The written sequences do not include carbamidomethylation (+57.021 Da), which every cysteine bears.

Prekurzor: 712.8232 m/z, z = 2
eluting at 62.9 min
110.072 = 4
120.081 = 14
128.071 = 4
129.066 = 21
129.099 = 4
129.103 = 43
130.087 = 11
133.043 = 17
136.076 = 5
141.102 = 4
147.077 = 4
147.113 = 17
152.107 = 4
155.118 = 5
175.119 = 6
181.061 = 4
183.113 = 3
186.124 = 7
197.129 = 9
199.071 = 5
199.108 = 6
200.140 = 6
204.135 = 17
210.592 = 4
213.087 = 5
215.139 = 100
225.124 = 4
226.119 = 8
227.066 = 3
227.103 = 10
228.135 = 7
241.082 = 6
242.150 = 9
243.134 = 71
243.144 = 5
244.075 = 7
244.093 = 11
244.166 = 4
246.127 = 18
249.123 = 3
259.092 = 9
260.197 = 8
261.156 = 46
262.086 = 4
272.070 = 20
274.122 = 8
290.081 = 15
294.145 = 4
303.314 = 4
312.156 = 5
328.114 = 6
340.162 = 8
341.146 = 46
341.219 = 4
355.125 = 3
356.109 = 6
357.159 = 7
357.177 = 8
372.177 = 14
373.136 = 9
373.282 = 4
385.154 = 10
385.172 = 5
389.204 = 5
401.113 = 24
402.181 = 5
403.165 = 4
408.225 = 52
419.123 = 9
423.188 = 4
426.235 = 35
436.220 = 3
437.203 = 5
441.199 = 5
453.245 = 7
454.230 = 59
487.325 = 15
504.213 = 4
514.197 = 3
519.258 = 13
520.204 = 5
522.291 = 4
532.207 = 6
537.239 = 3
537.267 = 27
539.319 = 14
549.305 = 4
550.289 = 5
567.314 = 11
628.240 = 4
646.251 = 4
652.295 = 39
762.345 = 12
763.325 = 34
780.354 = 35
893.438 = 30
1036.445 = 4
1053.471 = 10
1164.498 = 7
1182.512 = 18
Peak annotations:
215.139  a(2)
243.134  b(2)
408.225  y(4)
261.156  y(3)
129.103  y(1)-H2O
652.295  y(6)
780.354  y(7)
763.325  y(7)-NH3
893.438  y(8)
537.267  y(5)
401.113  internal EEC-H2O
272.070  internal EC-H2O
246.127  internal CI-CO
1182.512  y(10)
133.043  imm C(cam)
204.135  y(2)
147.113  y(1)
290.081  internal EC
372.177  b(3)
120.081  imm F
519.258  y(5)-H2O
762.345  y(7)-H2O
244.093  internal QD
130.087  y(1)-NH3
1053.471  y(9)
385.154  internal ECI-H2O
419.123  internal EEC
242.150  internal IQ
373.136  internal QDE
259.092  internal EE
357.177  internal IQD
274.122  internal CI
1164.498  b(9)
186.124  y(2)-H2O
241.082  internal EE-H2O
532.207  b(4)
243.144  y(3)-H2O
402.181  internal CIQ
520.204  internal QDEF
403.165  internal ECI
225.124  b(2)-H2O
504.213  a(4)
1036.445  y(9)-NH3
262.086  internal EC-CO
514.197  b(4)-H2O
355.125  internal QDE-H2O
Likeliest peptide: LEECIQDEFGGK - 99%
Formula: C60H93N15O23S
Monoisotopic mass: 1423.6289 Da
Precursor error: +2.0 ppm
Intensity explained: 66%
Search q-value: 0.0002
From protein: Regulator of microtubule dynamics protein 2 (Rmdn2, Q8BSE0)
Observed mass: 1423.632 Da
Residues whose order the peaks leave open: L1-E2

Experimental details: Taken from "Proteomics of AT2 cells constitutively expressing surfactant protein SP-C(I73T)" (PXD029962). The sample was sourced from Mus musculus. AT2 cells isolated, proteins extracted by MPLEx, reduced, alkylated, trypsin digested, C18 desalted; nanoLC (70 cm C18) on Q Exactive HF-X, data-dependent HCD, label-free. Experimental condition: strain: C57BL/6J; material: isolated lung alveolar type 2 cells; genotype: Sftpc I73T knock-in (I73T/CreERT). Enzymatic digestion was performed using trypsin. Peptides were fragmented with HCD.